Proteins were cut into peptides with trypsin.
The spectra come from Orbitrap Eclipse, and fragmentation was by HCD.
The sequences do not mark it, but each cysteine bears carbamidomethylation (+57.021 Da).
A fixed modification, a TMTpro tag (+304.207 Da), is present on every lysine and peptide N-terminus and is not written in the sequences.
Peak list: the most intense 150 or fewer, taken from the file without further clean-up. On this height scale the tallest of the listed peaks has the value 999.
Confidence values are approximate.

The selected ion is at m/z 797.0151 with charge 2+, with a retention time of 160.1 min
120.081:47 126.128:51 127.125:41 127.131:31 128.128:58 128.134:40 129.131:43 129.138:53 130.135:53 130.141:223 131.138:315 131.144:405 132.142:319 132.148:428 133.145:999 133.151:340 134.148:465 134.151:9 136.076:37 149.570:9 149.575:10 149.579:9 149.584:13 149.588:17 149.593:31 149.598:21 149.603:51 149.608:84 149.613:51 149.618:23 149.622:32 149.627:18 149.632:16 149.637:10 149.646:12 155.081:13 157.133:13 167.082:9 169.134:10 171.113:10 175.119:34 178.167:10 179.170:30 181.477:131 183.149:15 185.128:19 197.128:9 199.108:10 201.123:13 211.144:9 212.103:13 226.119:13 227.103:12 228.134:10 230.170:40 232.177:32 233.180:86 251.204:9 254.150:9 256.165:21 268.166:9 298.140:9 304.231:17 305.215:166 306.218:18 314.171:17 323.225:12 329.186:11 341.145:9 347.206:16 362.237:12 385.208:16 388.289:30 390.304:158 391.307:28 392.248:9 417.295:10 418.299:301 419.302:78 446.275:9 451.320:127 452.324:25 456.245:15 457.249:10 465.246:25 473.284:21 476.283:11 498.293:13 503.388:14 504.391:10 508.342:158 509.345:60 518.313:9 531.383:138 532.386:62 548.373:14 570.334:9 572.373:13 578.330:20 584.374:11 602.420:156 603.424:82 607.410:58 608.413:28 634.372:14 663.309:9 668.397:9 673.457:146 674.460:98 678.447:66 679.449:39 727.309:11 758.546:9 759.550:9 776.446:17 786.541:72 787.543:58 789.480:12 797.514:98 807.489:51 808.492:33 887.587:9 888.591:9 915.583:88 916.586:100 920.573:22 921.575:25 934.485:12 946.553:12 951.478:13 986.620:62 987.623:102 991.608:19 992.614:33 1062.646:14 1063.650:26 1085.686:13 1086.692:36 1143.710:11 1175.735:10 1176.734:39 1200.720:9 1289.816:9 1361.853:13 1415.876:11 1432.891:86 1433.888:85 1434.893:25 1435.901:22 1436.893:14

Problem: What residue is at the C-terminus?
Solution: K, lysine.

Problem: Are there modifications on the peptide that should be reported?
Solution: No, none.

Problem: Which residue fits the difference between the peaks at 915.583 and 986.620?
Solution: With a residue mass of 71.037, alanine (A) matches the gap of 71.037.

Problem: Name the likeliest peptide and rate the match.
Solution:
- ILAALEAVGK	0.99

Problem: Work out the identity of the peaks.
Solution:
m/z 451.320: y1
m/z 508.342: y2
m/z 607.410: y3
m/z 678.447: y4
m/z 807.489: y5
m/z 920.573: y6
m/z 991.608: y7
m/z 1062.646: y8
m/z 1175.735: y9
m/z 418.299: b1
m/z 531.383: b2
m/z 602.420: b3
m/z 673.457: b4
m/z 786.541: b5
m/z 915.583: b6
m/z 986.620: b7
m/z 1085.686: b8
m/z 789.480: y5-H2O
m/z 390.304: a1
m/z 503.388: a2
m/z 758.546: a5
m/z 887.587: a6
m/z 157.133: int. LA-CO
m/z 171.113: int. AV
m/z 185.128: int. LA
m/z 228.134: int. AVG
m/z 256.165: int. LAA
m/z 314.171: int. ALE
m/z 385.208: int. AALE
m/z 305.215: whole tag
m/z 126.128: tag reporter
m/z 127.125: tag reporter
m/z 127.131: tag reporter
m/z 128.128: tag reporter
m/z 128.134: tag reporter
m/z 129.131: tag reporter
m/z 129.138: tag reporter
m/z 130.135: tag reporter
m/z 130.141: tag reporter
m/z 131.138: tag reporter
m/z 131.144: tag reporter
m/z 132.142: tag reporter
m/z 132.148: tag reporter
m/z 133.145: tag reporter
m/z 133.151: tag reporter
m/z 134.148: tag reporter
m/z 134.151: tag reporter
m/z 306.218: whole tag isotope
m/z 391.307: a1 isotope
m/z 419.302: b1 isotope
m/z 452.324: y1 isotope
m/z 509.345: y2 isotope
m/z 532.386: b2 isotope
m/z 603.424: b3 isotope
m/z 608.413: y3 isotope
m/z 674.460: b4 isotope
m/z 679.449: y4 isotope
m/z 787.543: b5 isotope
m/z 808.492: y5 isotope
m/z 888.591: a6 isotope
m/z 916.586: b6 isotope
m/z 921.575: y6 isotope

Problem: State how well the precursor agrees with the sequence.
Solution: The calculated m/z equals 797.0152; accordingly, the error equals -0.1 ppm.

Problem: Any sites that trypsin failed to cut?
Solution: Count: 0.